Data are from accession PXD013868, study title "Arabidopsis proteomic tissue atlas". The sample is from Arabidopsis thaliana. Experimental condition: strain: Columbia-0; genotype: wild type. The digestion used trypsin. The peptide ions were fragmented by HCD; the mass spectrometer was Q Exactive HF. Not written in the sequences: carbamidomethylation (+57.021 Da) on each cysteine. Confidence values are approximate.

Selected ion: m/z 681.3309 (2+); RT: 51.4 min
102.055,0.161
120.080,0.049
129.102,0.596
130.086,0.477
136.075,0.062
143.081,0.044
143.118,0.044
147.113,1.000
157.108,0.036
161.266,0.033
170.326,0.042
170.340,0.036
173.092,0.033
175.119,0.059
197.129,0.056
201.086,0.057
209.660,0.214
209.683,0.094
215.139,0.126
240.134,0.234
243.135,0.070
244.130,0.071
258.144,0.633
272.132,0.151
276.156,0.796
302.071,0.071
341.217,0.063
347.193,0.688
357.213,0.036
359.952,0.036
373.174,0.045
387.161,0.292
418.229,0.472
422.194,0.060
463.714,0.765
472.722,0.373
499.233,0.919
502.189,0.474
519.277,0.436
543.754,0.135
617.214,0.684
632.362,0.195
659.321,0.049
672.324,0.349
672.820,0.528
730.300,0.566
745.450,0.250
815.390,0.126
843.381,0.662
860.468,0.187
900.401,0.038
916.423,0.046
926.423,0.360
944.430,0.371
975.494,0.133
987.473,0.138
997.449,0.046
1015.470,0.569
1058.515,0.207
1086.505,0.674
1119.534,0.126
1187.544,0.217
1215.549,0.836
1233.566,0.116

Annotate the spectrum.
| m/z | ion |
|---|---|
| 102.055 | imm(E) |
| 129.102 | y1-H2O |
| 130.086 | y1-NH3 |
| 143.081 | AA internal |
| 147.113 | y1 |
| 173.092 | TA internal |
| 197.129 | LT-H2O internal |
| 201.086 | AE internal |
| 215.139 | LT internal |
| 244.130 | TAA internal |
| 258.144 | y2-H2O |
| 272.132 | b2 |
| 276.156 | y2 |
| 347.193 | y3 |
| 357.213 | LTAA internal |
| 373.174 | TAAE internal |
| 387.161 | b3 |
| 418.229 | y4 |
| 422.194 | b7^2 |
| 463.714 | b8-H2O^2 |
| 472.722 | b8^2 |
| 499.233 | b9-H2O^2 |
| 502.189 | b4 |
| 519.277 | y5 |
| 543.754 | b10^2 |
| 617.214 | b5 |
| 632.362 | y6 |
| 672.324 | p-H2O^2 |
| 672.820 | p-NH3^2 |
| 730.300 | b6 |
| 745.450 | y7 |
| 815.390 | a7 |
| 843.381 | b7 |
| 860.468 | y8 |
| 926.423 | b8-H2O |
| 944.430 | b8 |
| 975.494 | y9 |
| 987.473 | a9 |
| 997.449 | b9-H2O |
| 1015.470 | b9 |
| 1058.515 | a10 |
| 1086.505 | b10 |
| 1187.544 | y11-H2O |
| 1215.549 | b11 |

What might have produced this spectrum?
RDDDDILTAAEK - very high

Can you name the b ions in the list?
b2, b3, b4, b5, b6, b7, b8, b9, b10 and b11.